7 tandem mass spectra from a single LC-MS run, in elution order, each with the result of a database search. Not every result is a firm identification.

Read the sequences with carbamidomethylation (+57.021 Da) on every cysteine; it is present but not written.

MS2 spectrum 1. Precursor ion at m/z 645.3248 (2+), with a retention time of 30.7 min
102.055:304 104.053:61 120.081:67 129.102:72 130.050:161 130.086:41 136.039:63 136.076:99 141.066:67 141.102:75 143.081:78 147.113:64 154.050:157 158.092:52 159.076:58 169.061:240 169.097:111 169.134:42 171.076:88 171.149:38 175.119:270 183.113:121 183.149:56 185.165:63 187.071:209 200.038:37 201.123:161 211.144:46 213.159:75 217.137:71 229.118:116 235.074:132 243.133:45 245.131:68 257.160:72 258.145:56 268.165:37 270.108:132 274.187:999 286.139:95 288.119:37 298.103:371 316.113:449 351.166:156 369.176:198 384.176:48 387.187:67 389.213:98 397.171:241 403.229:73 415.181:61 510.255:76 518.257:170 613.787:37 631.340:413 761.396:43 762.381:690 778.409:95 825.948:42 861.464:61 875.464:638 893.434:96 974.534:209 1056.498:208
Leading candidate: EGEVLMLEN(+0.98)VR - 99%
Identified fragments:
102.055 304 a1
104.053 61 immonium M
120.081 67 ?
129.102 72 ?
130.050 161 ?
130.086 41 ?
136.039 63 ?
136.076 99 ?
141.066 67 ?
141.102 75 ?
143.081 78 ?
147.113 64 ?
154.050 157 ?
158.092 52 y1-17
159.076 58 a2
169.061 240 b2-18
169.097 111 ?
169.134 42 ?
171.076 88 ?
171.149 38 ?
175.119 270 y1
183.113 121 ?
183.149 56 ?
185.165 63 VL-28 internal
187.071 209 b2
200.038 37 ?
201.123 161 EV-28 internal
211.144 46 ?
213.159 75 VL internal
217.137 71 LM-28 internal
229.118 116 EV internal
235.074 132 ?
243.133 45 LE internal
245.131 68 LM internal
257.160 72 y2-17
258.145 56 ?
268.165 37 ?
270.108 132 ?
274.187 999 y2
286.139 95 GEV internal
288.119 37 a3
298.103 371 b3-18
316.113 449 b3
351.166 156 ?
369.176 198 ?
384.176 48 ?
387.187 67 a4
389.213 98 y3
397.171 241 b4-18
403.229 73 ?
415.181 61 b4
510.255 76 b5-18
518.257 170 y4
613.787 37 ?
631.340 413 y5
761.396 43 ?
762.381 690 y6
778.409 95 ?
825.948 42 ?
861.464 61 ?
875.464 638 y7
893.434 96 ?
974.534 209 y8
1056.498 208 ?

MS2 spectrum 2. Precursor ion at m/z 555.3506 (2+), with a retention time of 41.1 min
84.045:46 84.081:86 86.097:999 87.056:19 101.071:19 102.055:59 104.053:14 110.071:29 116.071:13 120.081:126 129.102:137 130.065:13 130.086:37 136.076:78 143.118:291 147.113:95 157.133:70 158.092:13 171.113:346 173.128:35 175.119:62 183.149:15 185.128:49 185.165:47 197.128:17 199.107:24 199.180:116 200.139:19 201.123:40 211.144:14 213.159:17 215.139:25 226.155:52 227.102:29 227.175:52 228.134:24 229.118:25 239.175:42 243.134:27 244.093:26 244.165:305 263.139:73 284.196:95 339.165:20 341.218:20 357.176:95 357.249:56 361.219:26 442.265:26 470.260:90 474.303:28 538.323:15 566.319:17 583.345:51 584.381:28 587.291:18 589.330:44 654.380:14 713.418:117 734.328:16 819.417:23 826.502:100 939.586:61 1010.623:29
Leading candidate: VALLQ(+0.98)NLLPK - 95%; VALLQN(+0.98)LLPK - 5%
Identified fragments, assuming the first:
84.045 46 ?
84.081 86 immonium K-17
86.097 999 immonium L/I
87.056 19 immonium N
101.071 19 ?
102.055 59 ?
104.053 14 ?
110.071 29 ?
116.071 13 ?
120.081 126 ?
129.102 137 y1-18
130.065 13 ?
130.086 37 y1-17
136.076 78 ?
143.118 291 a2
147.113 95 y1
157.133 70 AL-28 internal
158.092 13 ?
171.113 346 b2
173.128 35 ?
175.119 62 ?
183.149 15 LP-28 internal
185.128 49 AL internal
185.165 47 ?
197.128 17 ?
199.107 24 ?
199.180 116 LL-28 internal
200.139 19 NL-28 internal
201.123 40 ?
211.144 14 LP internal
213.159 17 ?
215.139 25 LQ(+0.98)-28 internal
226.155 52 y2-18
227.102 29 ?
227.175 52 LL internal
228.134 24 NL internal
229.118 25 ?
239.175 42 ?
243.134 27 LQ(+0.98) internal
244.093 26 Q(+0.98)N internal
244.165 305 y2
263.139 73 ?
284.196 95 b3
339.165 20 ?
341.218 20 NLL internal
357.176 95 LQ(+0.98)N internal
357.249 56 y3
361.219 26 ?
442.265 26 ?
470.260 90 LLQ(+0.98)N internal
474.303 28 ?
538.323 15 ?
566.319 17 ?
583.345 51 ?
584.381 28 y5
587.291 18 ?
589.330 44 ?
654.380 14 ?
713.418 117 y6
734.328 16 ?
819.417 23 ?
826.502 100 y7
939.586 61 y8
1010.623 29 y9

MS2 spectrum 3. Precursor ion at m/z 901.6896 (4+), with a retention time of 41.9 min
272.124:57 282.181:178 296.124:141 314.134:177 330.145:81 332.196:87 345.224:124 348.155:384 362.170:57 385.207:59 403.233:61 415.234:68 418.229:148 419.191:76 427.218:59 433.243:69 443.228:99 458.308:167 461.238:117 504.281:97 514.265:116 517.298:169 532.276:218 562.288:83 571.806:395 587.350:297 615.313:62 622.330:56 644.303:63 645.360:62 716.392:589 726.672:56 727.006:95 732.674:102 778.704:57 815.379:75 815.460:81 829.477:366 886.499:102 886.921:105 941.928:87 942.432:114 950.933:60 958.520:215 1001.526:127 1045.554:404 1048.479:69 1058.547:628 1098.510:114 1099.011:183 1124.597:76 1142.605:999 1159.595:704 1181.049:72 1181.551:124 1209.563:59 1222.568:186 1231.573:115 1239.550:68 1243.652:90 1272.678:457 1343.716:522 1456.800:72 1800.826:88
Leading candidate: LSVFDPNKEYEFHGHPGGTTFTPSEIEQ(+0.98)ILRG - 90%
Identified fragments:
272.124 57 ?
282.181 178 b3-18
296.124 141 PSE-18 internal
314.134 177 PSE internal
330.145 81 ?
332.196 87 ?
345.224 124 y3
348.155 384 ?
362.170 57 VFD internal
385.207 59 ?
403.233 61 ?
415.234 68 ?
418.229 148 ?
419.191 76 ?
427.218 59 PSEI internal
433.243 69 ?
443.228 99 ?
458.308 167 y4
461.238 117 ?
504.281 97 ?
514.265 116 ?
517.298 169 ?
532.276 218 ?
562.288 83 b5
571.806 395 y10(2+)
587.350 297 y5
615.313 62 ?
622.330 56 y11(2+)
644.303 63 ?
645.360 62 ?
716.392 589 y6
726.672 56 ?
727.006 95 ?
732.674 102 ?
778.704 57 ?
815.379 75 ?
815.460 81 ?
829.477 366 y7
886.499 102 ?
886.921 105 ?
941.928 87 ?
942.432 114 ?
950.933 60 ?
958.520 215 y8
1001.526 127 ?
1045.554 404 y9
1048.479 69 b19-17(2+)
1058.547 628 ?
1098.510 114 b20-18(2+)
1099.011 183 b20-17(2+)
1124.597 76 y10-18
1142.605 999 y10
1159.595 704 ?
1181.049 72 b21(2+)
1181.551 124 b21(2+) 13C
1209.563 59 ?
1222.568 186 b22-18(2+)
1231.573 115 b22(2+)
1239.550 68 ?
1243.652 90 y11
1272.678 457 ?
1343.716 522 ?
1456.800 72 ?
1800.826 88 b15

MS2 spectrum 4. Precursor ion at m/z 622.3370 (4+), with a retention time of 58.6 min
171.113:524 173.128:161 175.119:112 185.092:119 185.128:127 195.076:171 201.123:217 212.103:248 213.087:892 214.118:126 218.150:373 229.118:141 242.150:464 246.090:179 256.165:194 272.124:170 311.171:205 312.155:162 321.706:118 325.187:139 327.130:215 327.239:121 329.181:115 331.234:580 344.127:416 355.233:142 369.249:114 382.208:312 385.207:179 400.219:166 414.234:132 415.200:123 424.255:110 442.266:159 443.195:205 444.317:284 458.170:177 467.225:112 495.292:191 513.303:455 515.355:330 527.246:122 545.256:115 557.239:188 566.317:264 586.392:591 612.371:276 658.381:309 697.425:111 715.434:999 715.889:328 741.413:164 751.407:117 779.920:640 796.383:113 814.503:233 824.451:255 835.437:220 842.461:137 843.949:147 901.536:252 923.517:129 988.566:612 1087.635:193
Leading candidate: VAALSAVETVNPDMVSSVEAAILAK picked at isotope +1 - 98%
Identified fragments:
171.113 524 b2
173.128 161 ?
175.119 112 ?
185.092 119 PD-28 internal
185.128 127 AL internal
195.076 171 ?
201.123 217 y2-17
212.103 248 NP internal
213.087 892 PD internal
214.118 126 VN internal
218.150 373 y2
229.118 141 VE internal
242.150 464 b3
246.090 179 ?
256.165 194 AAL internal
272.124 170 EAA internal
311.171 205 VNP internal
312.155 162 ?
321.706 118 ?
325.187 139 ?
327.130 215 NPD internal
327.239 121 a4
329.181 115 ?
331.234 580 y3
344.127 416 PDM internal
355.233 142 b4
369.249 114 AAIL internal
382.208 312 ?
385.207 179 EAAI internal
400.219 166 ?
414.234 132 ?
415.200 123 ?
424.255 110 b5-18
442.266 159 b5
443.195 205 PDMV internal
444.317 284 y4
458.170 177 NPDM internal
467.225 112 ?
495.292 191 b6-18
513.303 455 b6
515.355 330 y5
527.246 122 ?
545.256 115 ?
557.239 188 ?
566.317 264 ?
586.392 591 y6
612.371 276 b7
658.381 309 ?
697.425 111 y7-18
715.434 999 y7
715.889 328 ?
741.413 164 b8
751.407 117 ?
779.920 640 ?
796.383 113 ?
814.503 233 y8
824.451 255 b9-18
835.437 220 ?
842.461 137 b9
843.949 147 ?
901.536 252 y9
923.517 129 b10-18
988.566 612 y10
1087.635 193 y11

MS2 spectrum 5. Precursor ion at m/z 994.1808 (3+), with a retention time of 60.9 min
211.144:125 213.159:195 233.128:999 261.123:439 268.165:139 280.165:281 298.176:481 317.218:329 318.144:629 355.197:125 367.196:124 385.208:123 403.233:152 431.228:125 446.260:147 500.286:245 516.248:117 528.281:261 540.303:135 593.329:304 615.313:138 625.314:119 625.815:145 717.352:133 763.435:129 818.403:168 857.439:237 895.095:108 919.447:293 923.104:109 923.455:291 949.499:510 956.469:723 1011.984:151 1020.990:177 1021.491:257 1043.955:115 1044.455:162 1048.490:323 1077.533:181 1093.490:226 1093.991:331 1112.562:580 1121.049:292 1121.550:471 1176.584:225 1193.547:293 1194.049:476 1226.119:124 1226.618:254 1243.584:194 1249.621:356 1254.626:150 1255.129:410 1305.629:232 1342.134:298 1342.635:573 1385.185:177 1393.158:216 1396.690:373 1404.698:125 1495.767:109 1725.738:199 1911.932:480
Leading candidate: IVPYGPLSLEPSTMVFHYGQ(+0.98)AVFEGLK - 98%
Identified fragments:
211.144 125 ?
213.159 195 b2
233.128 999 ?
261.123 439 ?
268.165 139 GPL internal
280.165 281 PLS-18 internal
298.176 481 PLS internal
317.218 329 y3
318.144 629 PYG internal
355.197 125 GPLS internal
367.196 124 ?
385.208 123 ?
403.233 152 ?
431.228 125 YGPL internal
446.260 147 y4
500.286 245 ?
516.248 117 PSTMV internal
528.281 261 PYGPL internal
540.303 135 PLSLE internal
593.329 304 y5
615.313 138 PYGPLS internal
625.314 119 y11(2+)
625.815 145 y11(2+) 13C
717.352 133 ?
763.435 129 y7
818.403 168 ?
857.439 237 ?
895.095 108 ?
919.447 293 ?
923.104 109 ?
923.455 291 y25(3+)
949.499 510 y9
956.469 723 y17(2+)
1011.984 151 y18-18(2+)
1020.990 177 y18(2+)
1021.491 257 y18(2+) 13C
1043.955 115 ?
1044.455 162 ?
1048.490 323 ?
1077.533 181 y19(2+)
1093.490 226 ?
1093.991 331 ?
1112.562 580 y10
1121.049 292 y20(2+)
1121.550 471 y20(2+) 13C
1176.584 225 ?
1193.547 293 ?
1194.049 476 ?
1226.119 124 y22(2+)
1226.618 254 y22(2+) 13C
1243.584 194 ?
1249.621 356 y11
1254.626 150 y23(2+)
1255.129 410 y23(2+) 13C
1305.629 232 ?
1342.134 298 ?
1342.635 573 ?
1385.185 177 ?
1393.158 216 ?
1396.690 373 y12
1404.698 125 ?
1495.767 109 y13
1725.738 199 ?
1911.932 480 y17

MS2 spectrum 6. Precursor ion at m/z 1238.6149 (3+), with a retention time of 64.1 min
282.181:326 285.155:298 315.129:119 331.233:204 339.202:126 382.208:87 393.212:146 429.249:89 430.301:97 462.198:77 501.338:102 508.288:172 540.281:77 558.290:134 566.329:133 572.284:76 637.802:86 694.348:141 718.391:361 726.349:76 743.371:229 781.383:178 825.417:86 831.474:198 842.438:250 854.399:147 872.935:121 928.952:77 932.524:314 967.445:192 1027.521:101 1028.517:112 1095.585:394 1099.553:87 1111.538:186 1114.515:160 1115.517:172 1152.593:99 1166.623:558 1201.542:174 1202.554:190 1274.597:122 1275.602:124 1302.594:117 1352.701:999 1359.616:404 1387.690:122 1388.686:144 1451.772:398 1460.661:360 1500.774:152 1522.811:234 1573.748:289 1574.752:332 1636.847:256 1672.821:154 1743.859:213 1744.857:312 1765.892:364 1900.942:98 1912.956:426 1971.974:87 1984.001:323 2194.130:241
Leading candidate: LN(+0.98)RPSNEVAEYLLNEAGVAVLTGTSFGESGEGYLR - 45%; LNRPSN(+0.98)EVAEYLLNEAGVAVLTGTSFGESGEGYLR - 45%
Identified fragments, assuming the first:
282.181 326 ?
285.155 298 b5(2+)
315.129 119 NEA internal
331.233 204 ?
339.202 126 ?
382.208 87 ?
393.212 146 ?
429.249 89 ?
430.301 97 ?
462.198 77 ?
501.338 102 ?
508.288 172 y4
540.281 77 ?
558.290 134 ?
566.329 133 ?
572.284 76 ?
637.802 86 b11(2+)
694.348 141 y6
718.391 361 ?
726.349 76 ?
743.371 229 ?
781.383 178 y7
825.417 86 ?
831.474 198 ?
842.438 250 ?
854.399 147 ?
872.935 121 ?
928.952 77 ?
932.524 314 ?
967.445 192 y9
1027.521 101 ?
1028.517 112 ?
1095.585 394 ?
1099.553 87 ?
1111.538 186 b10
1114.515 160 y10
1115.517 172 y10 13C
1152.593 99 ?
1166.623 558 ?
1201.542 174 y11
1202.554 190 y11 13C
1274.597 122 b11
1275.602 124 b11 13C
1302.594 117 y12
1352.701 999 ?
1359.616 404 y13
1387.690 122 b12
1388.686 144 b12 13C
1451.772 398 ?
1460.661 360 y14
1500.774 152 b13
1522.811 234 ?
1573.748 289 y15
1574.752 332 y15 13C
1636.847 256 ?
1672.821 154 y16
1743.859 213 b15
1744.857 312 b15 13C
1765.892 364 ?
1900.942 98 ?
1912.956 426 ?
1971.974 87 ?
1984.001 323 ?
2194.130 241 ?

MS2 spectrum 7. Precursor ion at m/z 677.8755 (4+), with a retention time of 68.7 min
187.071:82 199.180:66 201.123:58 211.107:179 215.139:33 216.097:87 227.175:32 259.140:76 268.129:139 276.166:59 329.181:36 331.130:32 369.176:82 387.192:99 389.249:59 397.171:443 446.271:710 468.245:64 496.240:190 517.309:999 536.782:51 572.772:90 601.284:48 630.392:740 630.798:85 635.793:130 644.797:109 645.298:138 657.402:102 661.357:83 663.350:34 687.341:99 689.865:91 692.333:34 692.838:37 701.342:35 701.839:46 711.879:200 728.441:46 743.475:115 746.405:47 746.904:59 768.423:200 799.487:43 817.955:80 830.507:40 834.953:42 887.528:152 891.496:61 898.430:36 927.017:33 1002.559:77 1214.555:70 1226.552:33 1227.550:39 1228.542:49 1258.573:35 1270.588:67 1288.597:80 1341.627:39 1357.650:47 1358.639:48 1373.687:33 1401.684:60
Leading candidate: TNIIDLNAALEELRQDVAAGAQLIR picked at isotope +1 - 85%
Identified fragments:
187.071 82 ?
199.180 66 ?
201.123 58 ?
211.107 179 ?
215.139 33 ?
216.097 87 b2
227.175 32 ?
259.140 76 ?
268.129 139 ?
276.166 59 ?
329.181 36 b3
331.130 32 ?
369.176 82 ?
387.192 99 ?
389.249 59 ?
397.171 443 ?
446.271 710 ?
468.245 64 ?
496.240 190 ?
517.309 999 ?
536.782 51 ?
572.772 90 ?
601.284 48 ?
630.392 740 ?
630.798 85 ?
635.793 130 ?
644.797 109 ?
645.298 138 ?
657.402 102 y6
661.357 83 ?
663.350 34 ?
687.341 99 ?
689.865 91 ?
692.333 34 ?
692.838 37 ?
701.342 35 ?
701.839 46 ?
711.879 200 ?
728.441 46 y7
743.475 115 ?
746.405 47 ?
746.904 59 ?
768.423 200 ?
799.487 43 ?
817.955 80 ?
830.507 40 ?
834.953 42 y15(2+)
887.528 152 ?
891.496 61 y16(2+)
898.430 36 ?
927.017 33 y17(2+)
1002.559 77 ?
1214.555 70 ?
1226.552 33 ?
1227.550 39 ?
1228.542 49 ?
1258.573 35 ?
1270.588 67 ?
1288.597 80 ?
1341.627 39 ?
1357.650 47 ?
1358.639 48 ?
1373.687 33 ?
1401.684 60 ?

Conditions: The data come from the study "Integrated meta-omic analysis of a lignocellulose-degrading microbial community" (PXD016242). A cellulose-degrading, methane-producing microbial consortium (SEM1b) enriched from a biogas reactor was grown on spruce cellulose and sampled over its life cycle at eight time points in triplicate flasks. Metaproteomics, with metatranscriptomics and metabolomics, was used to estimate absolute protein and RNA levels and protein-to-RNA ratios per population over time. Sample details: organism: SEM1b microbial consortium (Ruminiclostridium thermocellum, Coprothermobacter proteolyticus, Methanothermobacter thermautotrophicus and others); material: cells from culture; medium: spruce cellulose medium; time: 13 h. Peptides were produced with trypsin as the protease. The mass spectrometer used was Q Exactive, with HCD as the fragmentation method.